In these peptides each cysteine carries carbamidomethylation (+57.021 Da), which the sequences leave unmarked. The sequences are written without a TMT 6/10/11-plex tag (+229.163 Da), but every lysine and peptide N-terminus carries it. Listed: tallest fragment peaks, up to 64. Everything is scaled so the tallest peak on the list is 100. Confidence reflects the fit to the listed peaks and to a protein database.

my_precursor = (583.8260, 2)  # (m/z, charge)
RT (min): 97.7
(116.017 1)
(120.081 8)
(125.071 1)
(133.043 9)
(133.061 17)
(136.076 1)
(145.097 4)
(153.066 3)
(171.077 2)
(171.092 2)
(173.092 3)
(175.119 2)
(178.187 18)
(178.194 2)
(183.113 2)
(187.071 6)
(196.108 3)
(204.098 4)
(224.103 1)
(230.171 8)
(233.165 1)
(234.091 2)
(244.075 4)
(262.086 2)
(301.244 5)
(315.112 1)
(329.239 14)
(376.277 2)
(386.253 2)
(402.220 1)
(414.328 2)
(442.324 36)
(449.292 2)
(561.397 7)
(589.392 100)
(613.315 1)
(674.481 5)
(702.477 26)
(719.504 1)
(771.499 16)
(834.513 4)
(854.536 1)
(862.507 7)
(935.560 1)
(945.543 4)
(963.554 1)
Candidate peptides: {"VLFICTAN": 0.99}
Modifications: only the fixed ones; Elemental formula: C50[13C]4H88N11[15N]O14S; Calculated mass: 1165.6368 Da; Precursor mass error: +0.5 ppm; Matched intensity: 81%; Bonds covered: 7 of 7; Protein: Lon protease homolog, mitochondrial (LONP1, P36776); Precursor neutral mass: 1165.637 Da; Termini: one end was not made by the enzyme; Residues the ladder does not order: none
Matched peaks: 133.061: y1 | 204.098: y2 | 329.239: b1 | 442.324: b2 | 589.392: b3 | 702.477: b4 | 862.507: b5 | 963.554: b6 | 187.071: y2-NH3 | 945.543: b6-H2O | 301.244: a1 | 414.328: a2 | 561.397: a3 | 674.481: a4 | 834.513: a5 | 935.560: a6 | 145.097: int(TA-CO) | 173.092: int(TA) | 234.091: int(CT-CO) | 244.075: int(CT-H2O) | 262.086: int(CT) | 120.081: immonium F | 133.043: immonium C(cam) | 230.171: whole tag

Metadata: Source species: Homo sapiens. enzyme=trypsin. Spectra were acquired by HCD fragmentation; the instrument was Q Exactive.